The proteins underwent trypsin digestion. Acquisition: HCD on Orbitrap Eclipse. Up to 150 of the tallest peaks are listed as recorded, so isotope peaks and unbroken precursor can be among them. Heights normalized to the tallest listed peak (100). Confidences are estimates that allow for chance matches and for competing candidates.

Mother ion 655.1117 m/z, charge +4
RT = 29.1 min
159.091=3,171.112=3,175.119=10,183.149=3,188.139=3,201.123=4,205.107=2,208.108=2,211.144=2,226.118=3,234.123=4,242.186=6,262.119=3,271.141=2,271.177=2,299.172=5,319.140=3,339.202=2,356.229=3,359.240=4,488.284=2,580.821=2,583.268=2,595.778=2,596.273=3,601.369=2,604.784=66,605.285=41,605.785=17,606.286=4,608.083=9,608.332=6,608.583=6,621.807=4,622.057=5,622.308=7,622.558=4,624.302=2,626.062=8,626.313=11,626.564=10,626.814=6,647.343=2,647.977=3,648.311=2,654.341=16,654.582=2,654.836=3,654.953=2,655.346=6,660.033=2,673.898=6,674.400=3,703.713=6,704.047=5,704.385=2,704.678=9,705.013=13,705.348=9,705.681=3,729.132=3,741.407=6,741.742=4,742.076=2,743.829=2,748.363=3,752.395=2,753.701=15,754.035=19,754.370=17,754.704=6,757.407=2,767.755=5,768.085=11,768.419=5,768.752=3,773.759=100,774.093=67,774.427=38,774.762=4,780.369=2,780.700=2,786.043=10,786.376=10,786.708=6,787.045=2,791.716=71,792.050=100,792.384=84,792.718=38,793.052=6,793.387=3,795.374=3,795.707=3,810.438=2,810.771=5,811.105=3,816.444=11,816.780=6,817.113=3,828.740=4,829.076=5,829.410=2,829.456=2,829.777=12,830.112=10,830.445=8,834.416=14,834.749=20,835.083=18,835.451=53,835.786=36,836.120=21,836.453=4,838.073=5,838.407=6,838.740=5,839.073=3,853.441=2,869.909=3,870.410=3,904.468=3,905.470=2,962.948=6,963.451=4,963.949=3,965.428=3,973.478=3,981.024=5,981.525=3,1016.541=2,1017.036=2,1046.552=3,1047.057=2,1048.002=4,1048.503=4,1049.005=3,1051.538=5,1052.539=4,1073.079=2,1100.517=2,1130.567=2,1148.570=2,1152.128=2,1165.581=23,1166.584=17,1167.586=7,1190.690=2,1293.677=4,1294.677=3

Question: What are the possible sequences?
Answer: IGQPIMSVRSSDRYKAQVIEALR
Reliability: 0.99

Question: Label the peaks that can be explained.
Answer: y1 = 175.119 | y3 = 359.240 | y4 = 488.284 | y5 = 601.369 | y10 = 1190.690 | y11^2 = 673.898 | y17^3 = 660.033 | y18^3 = 703.713 | y19^3 = 741.407 | y20^3 = 773.759 | y21^3 = 816.444 | y22^3 = 835.451 | b2 = 171.112 | b3 = 299.172 | y17-NH3^2 = 981.024 | y18-NH3^2 = 1046.552 | a3 = 271.177 | int. QPI = 339.202 | y11^2 13C = 674.400 | y18^3 13C = 704.047 | y18^3 13C2 = 704.385 | y19^3 13C = 741.742 | y19^3 13C2 = 742.076 | y20^3 13C = 774.093 | y20^3 13C2 = 774.427 | y20^3 13C3 = 774.762 | y21^3 13C = 816.780 | y21^3 13C2 = 817.113 | y22^3 13C = 835.786 | y22^3 13C2 = 836.120 | y22^3 13C3 = 836.453 | y17-NH3^2 13C = 981.525 | y18-NH3^2 13C = 1047.057

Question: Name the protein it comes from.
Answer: Large ribosomal subunit protein uL16 (RpL10, O61231), residues 131 to 153.

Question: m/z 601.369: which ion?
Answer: The ion y5 accounts for m/z 601.369: the last 5 residues (IEALR), charge 1+.